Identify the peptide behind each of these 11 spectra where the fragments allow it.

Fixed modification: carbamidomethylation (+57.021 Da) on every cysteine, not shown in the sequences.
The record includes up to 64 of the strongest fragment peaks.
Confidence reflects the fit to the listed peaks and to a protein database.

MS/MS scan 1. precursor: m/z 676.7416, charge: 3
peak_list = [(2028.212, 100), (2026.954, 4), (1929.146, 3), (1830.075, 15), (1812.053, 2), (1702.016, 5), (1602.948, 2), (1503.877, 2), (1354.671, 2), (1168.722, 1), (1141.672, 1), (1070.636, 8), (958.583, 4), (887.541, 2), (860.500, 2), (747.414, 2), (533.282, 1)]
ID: VVQVVKPHAPLIK[hydroxyisobutyryl]FPNR
Estimated probability: 90%
PTMs: hydroxyisobutyrylation on K13 | Monoisotopic mass: 2027.2044 Da | Mass error: -0.7 ppm | Observed mass: 2027.203 Da
Peak annotations: {"533.282": "y4", "747.414": "y5 +K[hydroxyisobutyryl]", "860.500": "y6 +I", "1070.636": "y8 +PL", "1141.672": "y9 +A", "1503.877": "y12 +KPH", "1602.948": "y13 +V", "1702.016": "y14 +V", "1830.075": "y15 +Q", "1929.146": "y16 +V", "887.541": "b8", "958.583": "b9 +A", "1168.722": "b11 +PL", "2028.212": "parent"}

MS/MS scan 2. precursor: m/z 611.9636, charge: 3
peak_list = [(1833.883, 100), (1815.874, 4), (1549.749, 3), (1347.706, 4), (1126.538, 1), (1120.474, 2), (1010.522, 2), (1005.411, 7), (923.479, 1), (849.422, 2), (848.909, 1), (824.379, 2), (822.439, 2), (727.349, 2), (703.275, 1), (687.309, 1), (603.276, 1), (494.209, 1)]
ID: HFSDK[Lactyl]HSTLVNDAYK
Estimated probability: 40%
Observed mass: 1832.869 Da
Peak annotations: {"822.439": "y7", "923.479": "y8 +T", "1010.522": "y9 +S", "1347.706": "y11 +K[Lactyl]H", "1549.749": "y13 +SD", "848.909": "y14 2+ +F", "687.309": "b5", "824.379": "b6 +H", "727.349": "b12 2+", "1833.883": "parent"}

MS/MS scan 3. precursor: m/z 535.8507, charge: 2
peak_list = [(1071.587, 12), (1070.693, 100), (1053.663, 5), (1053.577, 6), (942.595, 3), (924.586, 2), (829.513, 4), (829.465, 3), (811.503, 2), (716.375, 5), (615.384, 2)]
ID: KIK[hydroxyisobutyryl]QGLGLK
Estimated probability: 30%
Could also be: KLKAIEQLK (prob. 10%)
Observed mass: 1069.687 Da
Peak annotations under the best match: {"615.384": "y6", "829.513": "y7 +K[hydroxyisobutyryl]", "942.595": "y8 +I", "811.503": "b7", "924.586": "b8 +L", "1070.693": "parent"}

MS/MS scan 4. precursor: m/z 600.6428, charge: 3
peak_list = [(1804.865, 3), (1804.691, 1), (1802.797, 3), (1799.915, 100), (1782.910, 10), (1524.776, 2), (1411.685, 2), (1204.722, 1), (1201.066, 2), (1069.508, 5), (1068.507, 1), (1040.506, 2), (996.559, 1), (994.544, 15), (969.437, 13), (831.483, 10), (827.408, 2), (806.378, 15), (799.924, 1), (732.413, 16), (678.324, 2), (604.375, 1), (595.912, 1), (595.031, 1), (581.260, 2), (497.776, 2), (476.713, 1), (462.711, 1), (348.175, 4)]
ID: DSLHQPQYVEK[hydroxyisobutyryl]LEK
Estimated probability: 85%
PTMs: hydroxyisobutyrylation on K11 | Monoisotopic mass: 1798.9101 Da | Mass error: -2.0 ppm | Observed mass: 1798.907 Da
Peak annotations: {"732.413": "y5", "831.483": "y6 +V", "994.544": "y7 +Y", "497.776": "y7 2+", "581.260": "b5", "678.324": "b6 +P", "806.378": "b7 +Q", "969.437": "b8 +Y", "1068.507": "b9 +V", "1411.685": "b11 +EK[hydroxyisobutyryl]", "1524.776": "b12 +L", "827.408": "b13 2+ +E", "476.713": "b8-NH3 2+", "1799.915": "parent"}

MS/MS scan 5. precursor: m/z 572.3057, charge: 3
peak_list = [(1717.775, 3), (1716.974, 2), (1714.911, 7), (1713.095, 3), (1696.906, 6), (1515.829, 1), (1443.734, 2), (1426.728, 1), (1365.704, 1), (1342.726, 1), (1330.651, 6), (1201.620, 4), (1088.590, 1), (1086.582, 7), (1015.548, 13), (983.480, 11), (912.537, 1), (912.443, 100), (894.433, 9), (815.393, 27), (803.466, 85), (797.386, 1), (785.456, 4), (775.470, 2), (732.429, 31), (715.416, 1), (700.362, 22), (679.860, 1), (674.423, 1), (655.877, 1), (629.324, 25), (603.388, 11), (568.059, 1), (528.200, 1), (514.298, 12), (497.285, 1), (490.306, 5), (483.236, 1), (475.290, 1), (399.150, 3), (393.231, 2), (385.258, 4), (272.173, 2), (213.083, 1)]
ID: KFK[hydroxyisobutyryl]LEAPDADELPR
Estimated probability: 85%
Could also be: K[hydroxyisobutyryl]FKLEAPDADELPR (prob. 5%)
PTMs: hydroxyisobutyrylation on K3 | Monoisotopic mass: 1713.8938 Da | Mass error: +0.9 ppm | Protein match: Aconitate hydratase, mitochondrial (Aco2, Q99KI0) | Observed mass: 1713.895 Da
Peak annotations under the best match: {"272.173": "y2 +PR", "385.258": "y3 +L", "514.298": "y4 +E", "629.324": "y5 +D", "700.362": "y6 +A", "815.393": "y7 +D", "912.443": "y8 +P", "983.480": "y9 +A", "490.306": "b3 +KFK[hydroxyisobutyryl]", "603.388": "b4 +L", "732.429": "b5 +E", "803.466": "b6 +A", "1015.548": "b8 +PD", "1086.582": "b9 +A", "1201.620": "b10 +D", "1330.651": "b11 +E", "1443.734": "b12 +L", "797.386": "y7-H2O", "894.433": "y8-H2O", "483.236": "y9-H2O 2+", "785.456": "b6-H2O", "393.231": "b6-H2O 2+", "775.470": "a6", "1714.911": "parent", "399.150": "int(PDAD)", "475.290": "int(FK[hydroxyisobutyryl]L)"}

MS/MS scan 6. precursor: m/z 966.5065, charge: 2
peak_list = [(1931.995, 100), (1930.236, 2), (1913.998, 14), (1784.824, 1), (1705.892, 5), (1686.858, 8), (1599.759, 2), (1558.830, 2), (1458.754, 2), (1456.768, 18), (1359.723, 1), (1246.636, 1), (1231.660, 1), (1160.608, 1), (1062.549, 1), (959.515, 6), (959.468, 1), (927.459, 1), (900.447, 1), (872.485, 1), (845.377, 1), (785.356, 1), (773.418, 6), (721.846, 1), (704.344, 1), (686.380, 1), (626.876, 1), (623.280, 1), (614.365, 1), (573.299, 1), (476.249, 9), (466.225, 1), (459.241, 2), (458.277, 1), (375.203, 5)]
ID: NLFTPEGK[hydroxyisobutyryl]SVSDLSVPR
Estimated probability: 90%
PTMs: hydroxyisobutyrylation on K8 | Monoisotopic mass: 1931.0000 Da | Mass error: -0.8 ppm | Protein match: Mitochondrial carnitine/acylcarnitine carrier protein (Slc25a20, Q9Z2Z6) | Observed mass: 1930.998 Da
Peak annotations: {"458.277": "y4", "686.380": "y6 +DL", "773.418": "y7 +S", "872.485": "y8 +V", "959.515": "y9 +S", "1359.723": "y12 +EGK[hydroxyisobutyryl]", "1456.768": "y13 +P", "375.203": "b3 +NLF", "476.249": "b4 +T", "573.299": "b5 +P", "1246.636": "b11", "1686.858": "y15-H2O"}

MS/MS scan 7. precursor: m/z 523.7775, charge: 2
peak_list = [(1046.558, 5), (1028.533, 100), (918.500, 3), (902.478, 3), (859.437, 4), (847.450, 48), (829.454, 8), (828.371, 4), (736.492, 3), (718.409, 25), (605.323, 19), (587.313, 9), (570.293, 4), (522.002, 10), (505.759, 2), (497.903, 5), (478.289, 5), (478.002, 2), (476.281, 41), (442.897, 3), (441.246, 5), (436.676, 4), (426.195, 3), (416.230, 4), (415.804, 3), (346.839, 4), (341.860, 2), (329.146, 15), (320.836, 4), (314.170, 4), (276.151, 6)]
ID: QAEIESK[hydroxyisobutyryl]R
Estimated probability: 65%
Could also be: QAELDGKSAK (prob. 20%)
Observed mass: 1045.540 Da
Peak annotations under the best match: {"476.281": "y3 +SK[hydroxyisobutyryl]R", "605.323": "y4 +E", "718.409": "y5 +I", "847.450": "y6 +E", "918.500": "y7 +A", "329.146": "b3 +QAE", "587.313": "y4-H2O", "314.170": "int(AEI)"}

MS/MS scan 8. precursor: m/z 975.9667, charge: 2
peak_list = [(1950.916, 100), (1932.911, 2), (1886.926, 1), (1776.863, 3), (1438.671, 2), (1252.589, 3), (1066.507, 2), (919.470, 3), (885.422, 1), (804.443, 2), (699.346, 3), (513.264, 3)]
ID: SSGPALWWM[Oxidation]N[Deamidated]GSGK[hydroxyisobutyryl]EIK
Estimated probability: 40%
Observed mass: 1949.919 Da
Peak annotations: {"804.443": "y7", "919.470": "y8 +N[Deamidated]", "1066.507": "y9 +M[Oxidation]", "1252.589": "y10 +W", "1438.671": "y11 +W", "1776.863": "y15", "513.264": "b6", "699.346": "b7 +W", "885.422": "b8 +W", "1950.916": "parent"}

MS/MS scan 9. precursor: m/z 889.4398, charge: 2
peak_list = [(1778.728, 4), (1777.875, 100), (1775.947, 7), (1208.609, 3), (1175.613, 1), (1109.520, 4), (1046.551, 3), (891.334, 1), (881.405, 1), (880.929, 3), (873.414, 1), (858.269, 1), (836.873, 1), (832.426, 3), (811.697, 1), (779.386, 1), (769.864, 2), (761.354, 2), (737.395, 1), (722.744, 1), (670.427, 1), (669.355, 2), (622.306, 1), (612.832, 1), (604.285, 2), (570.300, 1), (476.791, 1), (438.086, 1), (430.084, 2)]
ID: LQEAQVYK[hydroxyisobutyryl]EEGNQR
Estimated probability: 40%
Observed mass: 1776.865 Da
Peak annotations: {"1109.520": "y8", "1208.609": "y9 +V", "669.355": "b6", "832.426": "b7 +Y", "1046.551": "b8 +K[hydroxyisobutyryl]", "1175.613": "b9 +E", "880.929": "parent-NH3 2+", "1777.875": "parent"}

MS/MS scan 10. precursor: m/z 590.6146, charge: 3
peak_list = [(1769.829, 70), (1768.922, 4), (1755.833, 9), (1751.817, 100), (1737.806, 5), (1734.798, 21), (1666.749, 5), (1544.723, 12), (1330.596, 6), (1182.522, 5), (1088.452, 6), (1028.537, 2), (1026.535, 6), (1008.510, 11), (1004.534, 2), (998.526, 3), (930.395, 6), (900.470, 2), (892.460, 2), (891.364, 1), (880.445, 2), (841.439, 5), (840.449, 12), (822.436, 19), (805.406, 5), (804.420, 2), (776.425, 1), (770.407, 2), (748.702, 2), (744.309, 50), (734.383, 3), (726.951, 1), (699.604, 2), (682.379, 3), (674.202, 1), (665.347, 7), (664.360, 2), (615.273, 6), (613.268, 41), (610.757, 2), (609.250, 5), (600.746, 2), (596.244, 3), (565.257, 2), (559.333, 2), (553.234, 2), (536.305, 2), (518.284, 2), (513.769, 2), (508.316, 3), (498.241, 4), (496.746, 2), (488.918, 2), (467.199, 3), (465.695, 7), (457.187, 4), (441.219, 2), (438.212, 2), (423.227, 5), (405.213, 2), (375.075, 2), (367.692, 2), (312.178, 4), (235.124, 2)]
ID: QPK[hydroxyisobutyryl]IESAWMN[Deamidated]GEHR
Estimated probability: 40%
Observed mass: 1768.822 Da
Peak annotations: {"312.178": "y2 +HR", "441.219": "y3 +E", "498.241": "y4 +G", "613.268": "y5 +N[Deamidated]", "744.309": "y6 +M", "930.395": "y7 +W", "465.695": "y7 2+", "1088.452": "y9 +SA", "609.250": "y10 2+ +E", "1330.596": "y11 +I", "1544.723": "y12 +K[hydroxyisobutyryl]", "682.379": "b5", "840.449": "b7 +SA", "1026.535": "b8 +W", "513.769": "b8 2+", "596.244": "y5-NH3", "457.187": "y7-NH3 2+", "600.746": "y10-NH3 2+", "423.227": "b3-NH3", "536.305": "b4-NH3", "664.360": "b5-H2O", "665.347": "b5-NH3", "822.436": "b7-H2O", "1008.510": "b8-H2O", "998.526": "a8", "1769.829": "parent"}

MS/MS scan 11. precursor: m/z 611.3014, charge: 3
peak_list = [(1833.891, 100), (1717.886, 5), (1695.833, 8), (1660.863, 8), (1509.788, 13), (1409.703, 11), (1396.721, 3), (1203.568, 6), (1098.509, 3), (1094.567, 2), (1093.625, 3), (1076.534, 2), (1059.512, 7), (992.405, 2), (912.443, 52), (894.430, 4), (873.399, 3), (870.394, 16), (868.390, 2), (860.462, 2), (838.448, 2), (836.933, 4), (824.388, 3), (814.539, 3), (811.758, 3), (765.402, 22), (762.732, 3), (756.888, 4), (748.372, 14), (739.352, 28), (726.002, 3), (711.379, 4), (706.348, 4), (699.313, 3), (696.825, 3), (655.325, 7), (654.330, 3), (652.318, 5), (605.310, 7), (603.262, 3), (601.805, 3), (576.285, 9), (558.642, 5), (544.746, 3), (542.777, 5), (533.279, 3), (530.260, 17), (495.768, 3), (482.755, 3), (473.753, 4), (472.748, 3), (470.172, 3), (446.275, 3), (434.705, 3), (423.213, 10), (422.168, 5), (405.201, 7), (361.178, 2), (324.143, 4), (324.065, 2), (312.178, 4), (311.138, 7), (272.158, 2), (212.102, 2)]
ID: HWVPVEK[hydroxyisobutyryl]MYYTHR
Estimated probability: 90%
PTMs: hydroxyisobutyrylation on K7 | Monoisotopic mass: 1830.8876 Da | Mass error: -2.8 ppm | Protein match: Dysferlin (Dysf, Q9ESD7) | Observed mass: 1830.882 Da
Peak annotations: {"312.178": "y2 +HR", "576.285": "y4 +YT", "739.352": "y5 +Y", "870.394": "y6 +M", "542.777": "y7 2+ +K[hydroxyisobutyryl]", "1409.703": "y10 +PVE", "324.143": "b2 +HW", "423.213": "b3 +V", "748.372": "b6 +PVE", "361.178": "y5-H2O 2+", "696.825": "y10-NH3 2+", "405.201": "b3-H2O", "472.748": "b7-H2O 2+", "1076.534": "b8-NH3", "605.310": "parent-H2O 3+"}

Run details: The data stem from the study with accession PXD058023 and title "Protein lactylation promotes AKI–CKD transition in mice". Source organism: Mus musculus. Proteolysis was carried out with trypsin. Data were collected on timsTOF Pro. Multiply charged fragments may be listed at their singly charged m/z, since the data were charge-deconvoluted.